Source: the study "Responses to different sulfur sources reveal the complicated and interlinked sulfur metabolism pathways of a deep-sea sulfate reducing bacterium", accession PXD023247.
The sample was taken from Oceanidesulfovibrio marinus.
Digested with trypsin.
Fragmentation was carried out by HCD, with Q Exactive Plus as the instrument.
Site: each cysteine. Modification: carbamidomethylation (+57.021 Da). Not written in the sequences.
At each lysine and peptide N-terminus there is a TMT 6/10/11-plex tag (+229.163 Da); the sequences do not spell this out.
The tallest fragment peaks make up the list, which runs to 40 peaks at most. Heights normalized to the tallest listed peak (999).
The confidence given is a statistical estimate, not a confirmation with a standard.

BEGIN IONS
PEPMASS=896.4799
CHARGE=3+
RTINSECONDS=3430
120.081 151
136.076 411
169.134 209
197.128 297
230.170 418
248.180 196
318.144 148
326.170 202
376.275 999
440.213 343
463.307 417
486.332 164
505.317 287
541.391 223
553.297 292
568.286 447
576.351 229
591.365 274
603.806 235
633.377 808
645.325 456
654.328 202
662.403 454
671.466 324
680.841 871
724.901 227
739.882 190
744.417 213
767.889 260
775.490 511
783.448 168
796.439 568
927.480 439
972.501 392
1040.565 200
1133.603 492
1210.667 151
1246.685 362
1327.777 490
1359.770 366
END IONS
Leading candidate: DVVNSPMYATAVGLLMYGAEK
Confidence in the match: 99%
Could also be: none found
Elemental formula: C115[13C]8H197N25[15N]2O35S2
Precursor error: +2.3 ppm
Intensity explained: 35%
Observed mass: 2686.418 Da
Residues whose order the peaks leave open: D1-M7, Y8-V12, G13-L14
Assigned peaks: 376.28 [y1 +K], 505.32 [y2 +E], 576.35 [y3 +A], 633.38 [y4 +G], 796.44 [y5 +Y], 927.48 [y6 +M], 1040.57 [y7 +L], 1210.67 [y9 +GL], 972.50 [b7], 136.08 [imm(Y)], 230.17 [tag ion]